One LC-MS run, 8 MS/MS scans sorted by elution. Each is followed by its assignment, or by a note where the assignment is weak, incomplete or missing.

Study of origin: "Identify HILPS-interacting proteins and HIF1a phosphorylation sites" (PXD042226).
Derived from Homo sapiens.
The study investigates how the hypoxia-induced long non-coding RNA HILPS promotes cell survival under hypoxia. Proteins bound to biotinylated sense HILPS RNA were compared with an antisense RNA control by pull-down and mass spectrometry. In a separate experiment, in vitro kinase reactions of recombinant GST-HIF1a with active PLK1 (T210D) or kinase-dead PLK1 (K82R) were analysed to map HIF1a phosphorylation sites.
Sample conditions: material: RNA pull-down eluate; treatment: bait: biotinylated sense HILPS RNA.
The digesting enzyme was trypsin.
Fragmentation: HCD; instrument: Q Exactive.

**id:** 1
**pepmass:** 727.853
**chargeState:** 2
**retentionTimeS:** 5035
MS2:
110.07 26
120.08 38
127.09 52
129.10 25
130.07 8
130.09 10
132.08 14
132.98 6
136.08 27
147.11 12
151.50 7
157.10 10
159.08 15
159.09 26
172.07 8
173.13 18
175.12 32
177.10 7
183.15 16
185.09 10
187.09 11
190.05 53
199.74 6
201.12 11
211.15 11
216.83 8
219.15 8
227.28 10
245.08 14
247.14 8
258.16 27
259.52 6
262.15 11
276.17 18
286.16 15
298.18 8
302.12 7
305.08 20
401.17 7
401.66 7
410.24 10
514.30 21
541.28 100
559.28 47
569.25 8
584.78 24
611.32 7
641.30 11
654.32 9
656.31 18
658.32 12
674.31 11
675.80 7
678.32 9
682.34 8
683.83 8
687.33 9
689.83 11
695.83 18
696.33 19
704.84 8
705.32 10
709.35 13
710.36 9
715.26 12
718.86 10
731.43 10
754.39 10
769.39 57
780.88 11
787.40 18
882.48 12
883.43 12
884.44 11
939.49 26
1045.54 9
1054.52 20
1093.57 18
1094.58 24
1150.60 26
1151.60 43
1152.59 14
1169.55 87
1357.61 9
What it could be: unidentified

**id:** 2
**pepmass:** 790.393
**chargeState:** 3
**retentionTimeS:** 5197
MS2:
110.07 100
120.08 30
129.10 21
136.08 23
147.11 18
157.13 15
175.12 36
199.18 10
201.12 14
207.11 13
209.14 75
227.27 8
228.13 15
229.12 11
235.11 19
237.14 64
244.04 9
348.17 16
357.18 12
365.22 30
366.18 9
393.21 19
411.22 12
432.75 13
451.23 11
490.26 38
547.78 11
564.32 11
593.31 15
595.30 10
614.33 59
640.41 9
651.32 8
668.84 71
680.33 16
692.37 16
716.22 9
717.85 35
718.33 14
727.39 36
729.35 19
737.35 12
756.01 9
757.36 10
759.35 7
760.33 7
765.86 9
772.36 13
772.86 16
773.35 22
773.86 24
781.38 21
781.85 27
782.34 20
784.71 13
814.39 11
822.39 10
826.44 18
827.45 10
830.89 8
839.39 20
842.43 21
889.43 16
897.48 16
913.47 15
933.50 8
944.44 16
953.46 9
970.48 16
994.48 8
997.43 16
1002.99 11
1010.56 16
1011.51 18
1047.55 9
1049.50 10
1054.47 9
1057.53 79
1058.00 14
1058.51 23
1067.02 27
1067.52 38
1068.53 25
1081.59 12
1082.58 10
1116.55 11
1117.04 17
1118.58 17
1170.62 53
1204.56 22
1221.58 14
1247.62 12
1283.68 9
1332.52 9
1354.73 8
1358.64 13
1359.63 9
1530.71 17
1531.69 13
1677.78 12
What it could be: {"HVEVQVFGDHH(ox)GNAVYLFER": "weak, 50%", "HVEVQVFGDH(ox)HGNAVYLFER": "very weak, 35%"}
Interpreted peaks for the leading candidate: imm H = 110.07, a2 = 209.14, b2 = 237.14, y18(2+)+i = 1067.52, y5 = 727.39, y1 = 175.12, imm F = 120.08, y18(2+) = 1067.02, y9 = 1068.53, imm Y = 136.08, y18-NH3(2+) = 1058.51, y10-NH3 = 1204.56, y14(2+) = 839.39, y6 = 826.44, y8 = 1011.51, y13 = 1530.71, y16-NH3(2+) = 944.44, b3-H2O = 348.17, b6 = 692.37, y7 = 897.48, b5 = 593.31, internal VQ = 228.13, y18-H2O(2+) = 1058.00, internal VE-CO = 201.12, y10 = 1221.58, b12 = 1358.64, b14(2+) = 772.36, prec-NH3(3+) = 784.71, internal EVQ = 357.18, y12(2+) = 737.35, b7-H2O(2+) = 411.22, y14 = 1677.78, y4 = 564.32, y19(2+) = 1116.55, internal VE = 229.12, y3 = 451.23, b3 = 366.18, y13(2+) = 765.86, y8-NH3 = 994.48, b11(2+) = 651.32, y14-NH3(2+) = 830.89

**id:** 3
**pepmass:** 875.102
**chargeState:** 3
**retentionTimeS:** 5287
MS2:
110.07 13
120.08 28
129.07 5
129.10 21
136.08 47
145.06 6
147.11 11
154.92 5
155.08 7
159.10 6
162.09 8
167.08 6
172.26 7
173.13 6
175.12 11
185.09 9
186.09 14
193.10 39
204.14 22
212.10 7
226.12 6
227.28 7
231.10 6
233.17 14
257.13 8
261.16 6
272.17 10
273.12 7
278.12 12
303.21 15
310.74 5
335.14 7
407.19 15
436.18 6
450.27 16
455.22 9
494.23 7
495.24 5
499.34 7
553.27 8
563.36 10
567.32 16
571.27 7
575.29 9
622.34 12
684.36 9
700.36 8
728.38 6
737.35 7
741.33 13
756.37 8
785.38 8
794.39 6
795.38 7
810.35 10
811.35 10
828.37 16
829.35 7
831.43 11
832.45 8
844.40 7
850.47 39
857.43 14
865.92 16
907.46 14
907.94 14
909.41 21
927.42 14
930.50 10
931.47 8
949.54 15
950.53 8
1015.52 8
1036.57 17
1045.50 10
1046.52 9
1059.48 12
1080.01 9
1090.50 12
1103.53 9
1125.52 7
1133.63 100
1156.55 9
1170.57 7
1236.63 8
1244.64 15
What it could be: {"(cam)-YGGPPPDSVYSGQQPSVGTEIFVGK": "weak, 60%", "YGGPPPD(cam)SVYSGQQPSVGTEIFVGK": "very weak, 5%"}
Interpreted peaks for the leading candidate: y11 = 1133.63, imm Y = 136.08, y8 = 850.47, a1 = 193.10, imm F = 120.08, y2 = 204.14, b9-H2O = 909.41, y1-H2O = 129.10, y10 = 1036.57, y11(2+) = 567.32, y4 = 450.27, internal PPPD = 407.19, y9 = 949.54, y3 = 303.21, internal GQ = 186.09, b9 = 927.42, b7 = 741.33, b10 = 1090.50, b2 = 278.12, y12-H2O(2+) = 622.34, y1 = 147.11, y5 = 563.36, b8-H2O+i = 811.35, b8-H2O = 810.35, internal PS = 185.09, y8-H2O = 832.45, internal QQ = 257.13, internal GP = 155.08, b3 = 335.14, internal GGP = 212.10, internal SGQ = 273.12, internal PS-H2O = 167.08, internal TE = 231.10, internal QP = 226.12, internal SG = 145.06

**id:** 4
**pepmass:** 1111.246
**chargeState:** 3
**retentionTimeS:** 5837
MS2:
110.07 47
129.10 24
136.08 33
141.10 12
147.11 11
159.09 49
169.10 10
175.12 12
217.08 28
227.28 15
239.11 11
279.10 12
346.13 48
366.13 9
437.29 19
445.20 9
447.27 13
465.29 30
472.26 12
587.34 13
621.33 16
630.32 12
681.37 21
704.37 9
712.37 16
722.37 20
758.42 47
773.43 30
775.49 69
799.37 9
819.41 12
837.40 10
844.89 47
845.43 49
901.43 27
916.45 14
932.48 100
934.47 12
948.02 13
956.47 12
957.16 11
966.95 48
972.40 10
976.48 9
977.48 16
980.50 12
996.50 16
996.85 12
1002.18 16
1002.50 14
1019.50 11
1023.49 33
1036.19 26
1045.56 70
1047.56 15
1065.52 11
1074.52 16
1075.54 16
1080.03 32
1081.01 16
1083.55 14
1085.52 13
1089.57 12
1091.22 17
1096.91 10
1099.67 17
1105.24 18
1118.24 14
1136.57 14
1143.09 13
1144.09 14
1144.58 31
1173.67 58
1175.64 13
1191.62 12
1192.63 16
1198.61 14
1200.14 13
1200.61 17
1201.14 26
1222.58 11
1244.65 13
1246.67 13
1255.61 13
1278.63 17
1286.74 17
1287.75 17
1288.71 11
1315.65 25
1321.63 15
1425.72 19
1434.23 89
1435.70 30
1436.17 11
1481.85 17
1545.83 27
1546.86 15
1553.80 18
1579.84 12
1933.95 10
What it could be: {"IITHPNFNGNTLDNDIMLIKLSSPATLNSR and a sodium ion in place of a proton (+21.982 Da), position not fixed by the fragments": "weak, 40%"}
Interpreted peaks: y9 = 932.48, y26(2+) = 1434.23, y10 = 1045.56, y11 = 1173.67, b17(2+) = 966.95, b15(2+) = 844.89, y7 = 758.42, imm H = 110.07, b18(2+) = 1023.49, b19(2+) = 1080.03, b20(2+)+i = 1144.58, b4 = 465.29, b16(2+) = 901.43, a4 = 437.29, y26-NH3(2+) = 1425.72, prec-H2O(3+) = 1105.24, y12+i = 1287.75, b23-H2O(2+) = 1278.63, b21(2+) = 1200.61, y12 = 1286.74, b9-NH3 = 977.48, y27(3+) = 1002.18, b20(2+) = 1144.09, b4-H2O = 447.27, y11(2+) = 587.34, y17(2+) = 948.02, y1 = 175.12, y4-NH3 = 472.26, b21-H2O(2+) = 1191.62

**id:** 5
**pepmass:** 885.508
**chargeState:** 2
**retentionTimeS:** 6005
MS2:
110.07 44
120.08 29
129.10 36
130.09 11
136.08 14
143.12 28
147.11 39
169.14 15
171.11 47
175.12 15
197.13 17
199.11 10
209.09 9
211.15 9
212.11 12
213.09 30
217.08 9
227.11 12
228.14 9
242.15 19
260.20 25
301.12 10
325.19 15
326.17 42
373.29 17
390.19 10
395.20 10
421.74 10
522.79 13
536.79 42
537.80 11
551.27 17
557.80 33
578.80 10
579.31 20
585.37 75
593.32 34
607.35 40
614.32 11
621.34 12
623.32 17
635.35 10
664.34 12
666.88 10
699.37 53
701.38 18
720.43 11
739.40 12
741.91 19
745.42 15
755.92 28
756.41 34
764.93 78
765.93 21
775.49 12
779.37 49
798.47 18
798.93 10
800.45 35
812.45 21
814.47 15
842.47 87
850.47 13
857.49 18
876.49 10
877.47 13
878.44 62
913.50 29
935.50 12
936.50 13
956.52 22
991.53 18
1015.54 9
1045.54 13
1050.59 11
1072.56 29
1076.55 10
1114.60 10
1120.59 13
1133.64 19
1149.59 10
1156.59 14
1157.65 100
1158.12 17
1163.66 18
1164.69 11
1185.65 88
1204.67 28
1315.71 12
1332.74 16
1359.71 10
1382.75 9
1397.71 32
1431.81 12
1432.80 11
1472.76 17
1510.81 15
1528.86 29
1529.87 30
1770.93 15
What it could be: {"GLAPVQAYLHIPDIIK with a sodium ion in place of a proton (+21.982 Da); the site is not settled": "strong, 90%"}
Interpreted peaks: y13(2+) = 764.93, b13(2+) = 699.37, b2 = 171.11, imm H = 110.07, y5 = 607.35, y1 = 147.11, y1-H2O = 129.10, y14(2+) = 800.45, y13-NH3(2+) = 756.41, b13 = 1397.71, y13+i = 1529.87, y13 = 1528.86, b9 = 913.50, b14(2+) = 755.92, a2 = 143.12, y10 = 1204.67, y2 = 260.20, b15(2+) = 812.45, y9 = 1133.64, b3 = 242.15, y7 = 857.49, b11 = 1163.66, y3 = 373.29, y11 = 1332.74, internal PVQ = 325.19, b14 = 1510.81, imm Y = 136.08, y11-NH3 = 1315.71, y12 = 1431.81, b10 = 1050.59, y1-NH3 = 130.09, y6 = 720.43, prec-H2O(2+) = 876.49, y11(2+) = 666.88

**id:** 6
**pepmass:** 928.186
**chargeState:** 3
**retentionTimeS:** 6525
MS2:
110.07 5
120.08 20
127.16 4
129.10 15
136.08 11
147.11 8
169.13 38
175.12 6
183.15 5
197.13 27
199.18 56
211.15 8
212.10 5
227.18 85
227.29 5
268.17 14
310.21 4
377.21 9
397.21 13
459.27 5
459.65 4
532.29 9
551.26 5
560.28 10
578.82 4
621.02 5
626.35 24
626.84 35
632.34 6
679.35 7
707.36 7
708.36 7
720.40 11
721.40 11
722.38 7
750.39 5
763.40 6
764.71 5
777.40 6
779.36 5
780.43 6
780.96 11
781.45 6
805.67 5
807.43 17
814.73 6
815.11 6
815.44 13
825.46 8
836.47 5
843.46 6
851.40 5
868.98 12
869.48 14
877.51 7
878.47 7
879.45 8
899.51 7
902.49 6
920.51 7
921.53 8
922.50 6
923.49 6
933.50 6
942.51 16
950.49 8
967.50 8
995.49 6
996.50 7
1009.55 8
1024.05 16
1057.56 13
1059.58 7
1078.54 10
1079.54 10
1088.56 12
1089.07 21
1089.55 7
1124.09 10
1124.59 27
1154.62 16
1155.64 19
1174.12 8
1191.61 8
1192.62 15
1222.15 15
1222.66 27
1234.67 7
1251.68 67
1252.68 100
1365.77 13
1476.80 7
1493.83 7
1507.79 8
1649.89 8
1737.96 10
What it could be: {"LLLPVAEYFSGVQ(deam)LPPHLSPFVTEK": "weak, 50%"}
Interpreted peaks: y11+i = 1252.68, b2 = 227.18, y11 = 1251.68, a2 = 199.18, y11(2+)+i = 626.84, y22(2+)+i = 1222.66, y20(2+)+i = 1124.59, y11(2+) = 626.35, y19(2+)+i = 1089.07, imm F = 120.08, y7 = 807.43, y10 = 1154.62, y18(2+) = 1024.05, y17(2+) = 942.51, y1-H2O = 129.10, y22(2+) = 1222.15, internal PVA = 268.17, y16(2+)+i = 869.48, y9 = 1057.56, internal PVAE = 397.21, y19(2+) = 1088.56, y16(2+) = 868.98, imm Y = 136.08, y6 = 720.40, y20(2+) = 1124.09, y19-H2O(2+) = 1079.54, internal PVAEY = 560.28, y3 = 377.21, y15 = 1649.89, y1 = 147.11, y15(2+) = 825.46, y13-NH3 = 1476.80, y8 = 920.51, y11-NH3 = 1234.67, b8 = 899.51, y13 = 1493.83, y17-H2O(2+) = 933.50, prec-NH3(3+) = 922.50, b17-NH3(2+) = 923.49, y8-H2O = 902.49, imm H = 110.07, internal LPV = 310.21

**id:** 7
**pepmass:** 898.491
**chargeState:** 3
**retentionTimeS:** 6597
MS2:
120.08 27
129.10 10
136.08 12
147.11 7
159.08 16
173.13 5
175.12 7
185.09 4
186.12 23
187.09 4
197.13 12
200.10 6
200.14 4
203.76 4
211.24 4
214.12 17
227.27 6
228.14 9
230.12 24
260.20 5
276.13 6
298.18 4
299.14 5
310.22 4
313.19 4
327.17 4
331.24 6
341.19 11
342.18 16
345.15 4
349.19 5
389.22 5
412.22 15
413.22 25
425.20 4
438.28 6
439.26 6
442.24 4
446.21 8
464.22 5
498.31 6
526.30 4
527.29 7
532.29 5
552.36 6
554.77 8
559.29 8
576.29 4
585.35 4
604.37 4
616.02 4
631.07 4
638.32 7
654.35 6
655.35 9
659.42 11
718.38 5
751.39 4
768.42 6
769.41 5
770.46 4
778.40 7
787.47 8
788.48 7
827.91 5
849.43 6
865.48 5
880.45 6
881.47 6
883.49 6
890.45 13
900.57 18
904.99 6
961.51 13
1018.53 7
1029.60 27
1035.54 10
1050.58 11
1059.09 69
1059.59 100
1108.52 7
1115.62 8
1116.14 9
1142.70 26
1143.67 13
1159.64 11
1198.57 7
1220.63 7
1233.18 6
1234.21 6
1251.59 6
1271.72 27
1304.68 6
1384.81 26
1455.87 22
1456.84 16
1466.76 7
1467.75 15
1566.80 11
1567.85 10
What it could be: {"TGAFSIPVIQIVYETLKDQ(deam)QEGKK": "weak, 50%", "TGAFSIPVIQIVYETLKDQQ(deam)EGKK": "weak, 40%"}
Interpreted peaks for the leading candidate: y18(2+)+i = 1059.59, y18(2+) = 1059.09, imm F = 120.08, b3 = 230.12, b2 = 159.08, y12 = 1467.75, y8 = 961.51, imm Y = 136.08, y13 = 1566.80, y18-NH3(2+) = 1050.58, y1-H2O = 129.10, b5-H2O = 446.21, y19(2+) = 1115.62, b6-H2O = 559.29, y1 = 147.11, internal PVIQ = 438.28, y11 = 1304.68, b5 = 464.22, y6 = 718.38, internal IPV = 310.22, internal SIP = 298.18

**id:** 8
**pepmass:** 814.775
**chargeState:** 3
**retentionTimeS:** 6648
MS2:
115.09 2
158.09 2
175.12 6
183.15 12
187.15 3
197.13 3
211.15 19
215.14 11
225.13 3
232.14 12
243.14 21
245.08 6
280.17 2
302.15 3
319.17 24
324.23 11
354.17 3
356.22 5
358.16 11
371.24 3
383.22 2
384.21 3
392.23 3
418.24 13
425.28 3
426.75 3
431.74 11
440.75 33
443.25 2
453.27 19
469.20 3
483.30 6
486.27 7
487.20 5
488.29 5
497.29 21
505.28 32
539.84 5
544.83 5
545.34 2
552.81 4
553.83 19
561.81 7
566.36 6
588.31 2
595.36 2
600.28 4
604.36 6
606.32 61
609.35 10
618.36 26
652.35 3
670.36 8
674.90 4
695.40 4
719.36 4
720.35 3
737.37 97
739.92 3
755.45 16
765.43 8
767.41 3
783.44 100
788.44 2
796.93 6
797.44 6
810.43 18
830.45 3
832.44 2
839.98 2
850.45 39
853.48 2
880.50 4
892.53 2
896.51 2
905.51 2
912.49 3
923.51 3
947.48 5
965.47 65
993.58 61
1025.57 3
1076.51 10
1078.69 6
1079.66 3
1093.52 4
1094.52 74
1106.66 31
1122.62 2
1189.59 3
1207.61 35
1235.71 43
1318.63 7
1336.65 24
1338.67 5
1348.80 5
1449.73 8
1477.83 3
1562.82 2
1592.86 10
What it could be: {"TLRDPSLPLLELQ(deam)DIMTSVSGR": "very strong, 99%"}
Cleavages seen: 19 of 21
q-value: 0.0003
Residues the ladder does not order: T1-L2, P5-S6
Interpreted peaks: b7 = 783.44, y7 = 737.37, y10 = 1094.52, y9 = 965.47, b9 = 993.58, y6 = 606.32, b11 = 1235.71, y8 = 850.45, y11 = 1207.61, b8(2+) = 440.75, y5 = 505.28, b10 = 1106.66, b11(2+) = 618.36, y12 = 1336.65, y3 = 319.17, internal LE = 243.14, b9(2+) = 497.29, internal PLLE = 453.27, b10(2+) = 553.83, internal LP = 211.15, a7 = 755.45, y4 = 418.24, internal LP-CO = 183.15, y2 = 232.14, internal LQ(deam)D = 358.16, internal LPL = 324.23, b2 = 215.14, b8-H2O(2+) = 431.74, y10-H2O = 1076.51, b11-H2O(2+) = 609.35, b14 = 1592.86, y13 = 1449.73, b6 = 670.36, b7-H2O = 765.43, b4 = 486.27, y12-H2O = 1318.63, b14(2+)+i = 797.44, internal PLLEL = 566.36, y1 = 175.12, b14(2+) = 796.93, internal Q(deam)D = 245.08, b12 = 1348.80, b9-H2O(2+) = 488.29, b10-H2O(2+) = 544.83, internal LLE = 356.22, b12(2+) = 674.90, y7-H2O = 719.36, internal PLLELQ(deam) = 695.40, b8 = 880.50, b6-H2O = 652.35, y15(2+) = 830.45, y11-H2O = 1189.59, b2-H2O = 197.13, b3 = 371.24, y3-NH3 = 302.15, b7(2+) = 392.23, internal LE-H2O = 225.13, a2 = 187.15, b13 = 1477.83, y14 = 1562.82, y6-H2O = 588.31, b15(2+) = 853.48, y8-H2O = 832.44, y1-NH3 = 158.09, b7-H2O(2+) = 383.22